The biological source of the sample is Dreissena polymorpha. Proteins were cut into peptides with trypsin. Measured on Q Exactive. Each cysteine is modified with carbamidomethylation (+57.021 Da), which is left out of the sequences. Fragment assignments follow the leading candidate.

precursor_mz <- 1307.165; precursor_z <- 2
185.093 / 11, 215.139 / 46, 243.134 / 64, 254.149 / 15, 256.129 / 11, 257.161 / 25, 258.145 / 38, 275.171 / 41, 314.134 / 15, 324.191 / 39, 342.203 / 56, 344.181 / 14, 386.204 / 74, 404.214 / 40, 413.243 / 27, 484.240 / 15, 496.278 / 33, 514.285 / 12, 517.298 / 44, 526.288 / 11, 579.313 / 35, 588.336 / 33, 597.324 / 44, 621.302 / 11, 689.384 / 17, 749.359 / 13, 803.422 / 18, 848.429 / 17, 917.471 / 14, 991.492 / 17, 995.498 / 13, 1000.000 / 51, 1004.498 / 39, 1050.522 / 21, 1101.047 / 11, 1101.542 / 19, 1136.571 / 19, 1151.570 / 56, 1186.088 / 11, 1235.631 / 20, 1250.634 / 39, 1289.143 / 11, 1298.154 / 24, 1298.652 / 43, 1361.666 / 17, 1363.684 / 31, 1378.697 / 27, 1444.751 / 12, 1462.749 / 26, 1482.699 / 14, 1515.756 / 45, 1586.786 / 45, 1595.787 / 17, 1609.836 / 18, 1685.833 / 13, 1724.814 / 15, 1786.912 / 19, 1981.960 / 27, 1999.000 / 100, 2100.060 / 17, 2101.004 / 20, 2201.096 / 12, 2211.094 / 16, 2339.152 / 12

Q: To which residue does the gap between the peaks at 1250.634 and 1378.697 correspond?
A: The interval measures 128.063 and matches glutamine (Q), residue mass 128.059.

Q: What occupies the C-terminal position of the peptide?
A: K = lysine.

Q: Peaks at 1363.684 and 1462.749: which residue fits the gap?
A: Spacing 99.065 -> valine (V), residue mass 99.068.

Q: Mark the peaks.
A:
  275.171 y2
  404.214 y3
  517.298 y4
  588.336 y5
  689.384 y6
  803.422 y7
  917.471 y8
  1004.498 y9
  1151.570 y10
  1250.634 y11
  1378.697 y12
  1515.756 y13
  1586.786 y14
  1786.912 y16
  1999.000 y18
  1000.000 y18^2
  1050.522 y19^2
  2201.096 y20
  1101.047 y20^2
  1136.571 y21^2
  1186.088 y22^2
  243.134 b2
  342.203 b3
  413.243 b4
  514.285 b5
  1235.631 b12
  1363.684 b13
  1462.749 b14
  1609.836 b15
  2339.152 b22
  257.161 y2-18
  258.145 y2-17
  386.204 y3-18
  1361.666 y12-17
  1981.960 y18-17
  991.492 y18-17^2
  324.191 b3-18
  496.278 b5-18
  597.324 b6-18
  1444.751 b14-18
  215.139 a2
  1298.154 parent-18^2
  1298.652 parent-17^2
  314.134 internal TPD
  484.240 internal PDTVA
  621.302 internal PDTVAH
  1101.542 y20^2 iso1

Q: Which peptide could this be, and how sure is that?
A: EIVATTPDTVAHQVFSNNTAIEQK
Probability: 0.99

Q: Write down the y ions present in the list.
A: y2, y3, y4, y5, y6, y7, y8, y9, y10, y11, y12, y13, y14, y16, y18, y19, y20, y21 and y22.